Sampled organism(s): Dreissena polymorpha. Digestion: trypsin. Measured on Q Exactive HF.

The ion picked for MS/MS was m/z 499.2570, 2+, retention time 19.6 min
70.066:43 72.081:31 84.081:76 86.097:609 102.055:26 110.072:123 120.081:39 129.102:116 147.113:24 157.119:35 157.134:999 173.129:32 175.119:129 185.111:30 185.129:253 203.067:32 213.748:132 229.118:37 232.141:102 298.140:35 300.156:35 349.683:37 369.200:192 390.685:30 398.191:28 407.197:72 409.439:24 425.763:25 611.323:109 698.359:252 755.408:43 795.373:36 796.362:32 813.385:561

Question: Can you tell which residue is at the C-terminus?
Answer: Arginine (R)

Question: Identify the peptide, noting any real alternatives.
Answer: AIDSIEHGR, probability 99%

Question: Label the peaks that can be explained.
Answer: 157.134: a2; 86.097: L/I immonium; 813.385: y7; 185.129: b2; 698.359: y6; 369.200: y3; 175.119: y1; 110.072: H immonium; 611.323: y5; 232.141: y2; 407.197: y7++; 229.118: ID internal; 349.683: y6++; 795.373: y7-H2O; 300.156: b3; 203.067: DS internal; 796.362: y7-NH3; 398.191: y7-H2O++; 102.055: E immonium

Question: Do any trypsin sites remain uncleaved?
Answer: Zero missed sites.

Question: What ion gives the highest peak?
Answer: That's a2 at m/z 157.134, in other words the first 2 residues (AI), charge 1+, minus CO.

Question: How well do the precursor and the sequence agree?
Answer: The calculated value is m/z 499.2567, and the resulting error is +0.6 ppm.

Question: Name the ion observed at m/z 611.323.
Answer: The annotation at m/z 611.323 is y5, which stands for the last 5 residues (IEHGR), charge 1+.